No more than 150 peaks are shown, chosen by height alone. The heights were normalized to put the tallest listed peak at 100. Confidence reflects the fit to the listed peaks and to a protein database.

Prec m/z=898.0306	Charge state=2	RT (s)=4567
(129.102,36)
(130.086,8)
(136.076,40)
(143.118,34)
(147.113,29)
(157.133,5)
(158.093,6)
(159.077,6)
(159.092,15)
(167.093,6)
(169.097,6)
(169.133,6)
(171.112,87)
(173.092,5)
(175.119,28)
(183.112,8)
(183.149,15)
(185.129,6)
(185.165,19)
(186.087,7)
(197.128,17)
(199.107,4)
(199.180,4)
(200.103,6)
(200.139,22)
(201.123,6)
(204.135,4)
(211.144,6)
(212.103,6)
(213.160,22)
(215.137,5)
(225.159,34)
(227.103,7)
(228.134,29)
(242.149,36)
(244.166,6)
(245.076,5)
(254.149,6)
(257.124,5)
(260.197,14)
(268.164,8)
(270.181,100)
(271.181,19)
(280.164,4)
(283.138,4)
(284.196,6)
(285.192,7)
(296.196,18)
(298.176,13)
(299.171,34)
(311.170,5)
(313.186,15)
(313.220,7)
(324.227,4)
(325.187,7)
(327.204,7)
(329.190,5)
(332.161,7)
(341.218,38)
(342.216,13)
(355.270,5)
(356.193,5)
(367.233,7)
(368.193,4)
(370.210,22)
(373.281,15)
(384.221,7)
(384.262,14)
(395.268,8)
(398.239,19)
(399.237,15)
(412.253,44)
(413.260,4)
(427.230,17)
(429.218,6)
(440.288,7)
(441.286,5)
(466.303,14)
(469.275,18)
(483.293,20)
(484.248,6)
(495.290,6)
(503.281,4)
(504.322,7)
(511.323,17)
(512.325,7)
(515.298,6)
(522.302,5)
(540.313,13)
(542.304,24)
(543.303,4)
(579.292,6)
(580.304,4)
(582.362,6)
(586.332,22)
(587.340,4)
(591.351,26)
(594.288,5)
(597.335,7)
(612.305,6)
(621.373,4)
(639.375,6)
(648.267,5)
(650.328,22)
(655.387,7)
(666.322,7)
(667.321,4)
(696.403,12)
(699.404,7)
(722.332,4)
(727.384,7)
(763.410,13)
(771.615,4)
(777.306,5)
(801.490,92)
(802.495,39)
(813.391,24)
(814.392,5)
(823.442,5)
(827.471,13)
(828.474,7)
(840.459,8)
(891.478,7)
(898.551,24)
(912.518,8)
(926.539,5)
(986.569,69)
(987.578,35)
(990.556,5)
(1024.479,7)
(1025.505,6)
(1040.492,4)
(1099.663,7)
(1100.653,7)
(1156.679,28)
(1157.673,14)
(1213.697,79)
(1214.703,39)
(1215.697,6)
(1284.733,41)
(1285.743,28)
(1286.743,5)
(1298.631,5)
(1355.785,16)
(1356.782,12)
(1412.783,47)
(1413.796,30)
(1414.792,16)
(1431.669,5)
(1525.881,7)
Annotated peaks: 129.102 is y1-H2O, 130.086 is y1-NH3, 143.118 is a2, 147.113 is y1, 158.093 is int(GQ-CO), 171.112 is b2, 183.112 is int(LS-H2O), 183.149 is int(PL-CO), 185.165 is int(VL-CO), 186.087 is int(GQ), 200.103 is int(GAA), 201.123 is int(LS), 211.144 is int(PL), 213.160 is int(VL), 228.134 is int(GGI), 242.149 is int(LGA), 257.124 is int(GAAG), 260.197 is y2, 270.181 is b3, 280.164 is int(PLS-H2O), 283.138 is int(GQP), 284.196 is int(AVL), 298.176 is int(PLS), 299.171 is int(IGQ), 313.186 is int(LGAA), 341.218 is int(AVLG), 355.270 is y3-H2O, 356.193 is int(GIGQ), 373.281 is y3, 429.218 is int(PLSM), 440.288 is b5, 504.322 is y4, 511.323 is b6, 512.325 is b6 M+1, 542.304 is int(PLSML), 543.303 is int(PLSML) M+1, 582.362 is b7, 591.351 is y5, 621.373 is b8-H2O, 639.375 is b8, 655.387 is int(PLSMLL), 696.403 is b9, 801.490 is y7, 802.495 is y7 M+1, 912.518 is y8-NH3, 986.569 is y9, 987.578 is y9 M+1, 1099.663 is y10, 1156.679 is y11, 1157.673 is y11 M+1, 1213.697 is y12, 1214.703 is y12 M+1, 1215.697 is y12 M+2, 1284.733 is y13, 1285.743 is y13 M+1, 1286.743 is y13 M+2, 1412.783 is y15, 1413.796 is y15 M+1, 1414.792 is y15 M+2, 1525.881 is y16
Best match: VAVLGAAGGIGQPLSMLLK
Conf.: secure, 99%
Mods: none
Molecular formula: C81H143N21O22S
Theoretical neutral mass: 1794.0437 Da
Precursor mass error: +1.6 ppm
Intensity explained: 60%
Bonds covered: 15 of 18
Taxon: Phaeodactylum tricornutum
Measured neutral mass: 1794.047 Da

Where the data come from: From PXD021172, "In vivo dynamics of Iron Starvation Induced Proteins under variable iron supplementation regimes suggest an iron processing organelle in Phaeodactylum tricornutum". Sample organism: Phaeodactylum tricornutum. Conditions of this sample: material: cells. Protease used: trypsin. Tandem mass spectra were obtained on Q Exactive Plus.